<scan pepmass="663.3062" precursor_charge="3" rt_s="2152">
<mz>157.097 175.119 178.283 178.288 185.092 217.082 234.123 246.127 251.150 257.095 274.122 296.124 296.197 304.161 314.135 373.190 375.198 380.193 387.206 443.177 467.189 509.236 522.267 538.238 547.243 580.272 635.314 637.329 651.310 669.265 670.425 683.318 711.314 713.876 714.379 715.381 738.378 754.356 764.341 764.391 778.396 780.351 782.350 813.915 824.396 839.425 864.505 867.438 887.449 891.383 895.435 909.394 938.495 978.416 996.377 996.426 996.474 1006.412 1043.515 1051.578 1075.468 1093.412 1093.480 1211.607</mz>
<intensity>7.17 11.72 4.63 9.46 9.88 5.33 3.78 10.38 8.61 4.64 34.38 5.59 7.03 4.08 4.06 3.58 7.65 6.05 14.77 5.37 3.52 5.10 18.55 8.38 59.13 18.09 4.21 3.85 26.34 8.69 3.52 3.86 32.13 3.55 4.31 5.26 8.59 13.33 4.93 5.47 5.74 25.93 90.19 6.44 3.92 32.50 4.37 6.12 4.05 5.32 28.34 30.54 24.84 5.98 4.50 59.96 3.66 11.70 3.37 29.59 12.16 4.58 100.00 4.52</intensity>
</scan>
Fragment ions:
175.12,y1 +R
304.16,y2 +E
375.20,y3 +A
522.27,y4 +F
651.31,y5 +E
780.35,y6 +E
909.39,y7 +E
996.43,y8 +S
1093.48,y9 +P
547.24,y9 2+
251.15,b2 +LH
380.19,b3 +E
509.24,b4 +E
580.27,b5 +A
711.31,b6 +M
782.35,b7 +A
895.44,b8 +L
891.38,y7-H2O
978.42,y8-H2O
1075.47,y9-H2O
538.24,y9-H2O 2+
764.34,b7-H2O
683.32,a6
754.36,a7
867.44,a8
157.10,internal PS-CO
185.09,internal PS
217.08,internal SE
274.12,internal AMA
296.12,internal PSE-H2O
314.14,internal PSE
387.21,internal AMAL
443.18,internal PSEE
467.19,internal HEEA
Putative peptide: LHEEAMALPSEEEFAER
Certainty: near certain
Molecular formula: C85H130N22O31S
Calculated monoisotopic mass: 1986.8993 Da
Intensity explained: 74%
Bond coverage: 15 of 16
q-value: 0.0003

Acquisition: In terms of species, the sample is from Escherichia coli. Recorded for this sample: run type: fraction series; strain: K12; material: affinity pull-down eluate from cell lysate; genotype: SPA-tagged yacL; treatment: anti-FLAG pull-down, bait YacL; extract: sulfo-SDA crosslinked tryptic peptides, peptide size exclusion fraction; fraction: SEC fraction 08. Cleavage enzyme: trypsin. Mass spectrometer used: Orbitrap Fusion Lumos.